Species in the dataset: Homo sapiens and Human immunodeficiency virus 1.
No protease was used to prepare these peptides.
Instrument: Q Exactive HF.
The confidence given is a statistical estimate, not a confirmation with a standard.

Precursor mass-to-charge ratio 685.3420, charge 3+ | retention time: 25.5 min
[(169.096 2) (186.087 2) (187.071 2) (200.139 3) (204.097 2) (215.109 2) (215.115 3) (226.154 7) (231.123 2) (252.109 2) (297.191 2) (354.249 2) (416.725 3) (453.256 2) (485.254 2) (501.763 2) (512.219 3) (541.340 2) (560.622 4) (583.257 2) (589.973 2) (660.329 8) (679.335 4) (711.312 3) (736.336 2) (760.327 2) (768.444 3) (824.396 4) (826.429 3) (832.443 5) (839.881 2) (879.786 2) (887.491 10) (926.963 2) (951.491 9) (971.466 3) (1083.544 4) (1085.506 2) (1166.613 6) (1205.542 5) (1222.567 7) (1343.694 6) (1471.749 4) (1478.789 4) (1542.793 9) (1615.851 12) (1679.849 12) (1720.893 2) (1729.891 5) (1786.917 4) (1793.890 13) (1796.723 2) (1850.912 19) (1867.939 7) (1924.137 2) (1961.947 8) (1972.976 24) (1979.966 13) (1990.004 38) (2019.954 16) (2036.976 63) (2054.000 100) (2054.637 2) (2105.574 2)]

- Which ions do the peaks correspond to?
  b2-NH3+ (169.10) | y2-H2O+ (186.09) | y2-NH3+ (187.07) | y2+ (204.10) | b7++ (416.73) | b4-NH3+ (453.26) | b8++ (485.25) | y5+ (512.22) | y6+ (583.26) | p-H2O+++ (679.34) | y7+ (711.31) | b7-CH4SO+ (768.44) | y8+ (824.40) | b7+ (832.44) | b8-H2O+ (951.49) | y9+ (971.47) | b9+ (1083.54) | y10+ (1085.51) | b10-CH4SO+ (1166.61) | y11-NH3+ (1205.54) | y11+ (1222.57) | b11+ (1343.69) | b12+ (1471.75) | b13-CH4SO+ (1478.79) | b13+ (1542.79) | b14-CH4SO+ (1615.85) | b14+ (1679.85) | b15-CH4SO+ (1729.89) | b16-CH4SO+ (1786.92) | b15+ (1793.89) | b16+ (1850.91) | b17-NH3+ (1961.95) | y17-NH3+ (1979.97) | p+ (2054.00)

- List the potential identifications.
  GKQRM[Oxidation]SKHNFLQAHNGQG
Confidence: 99%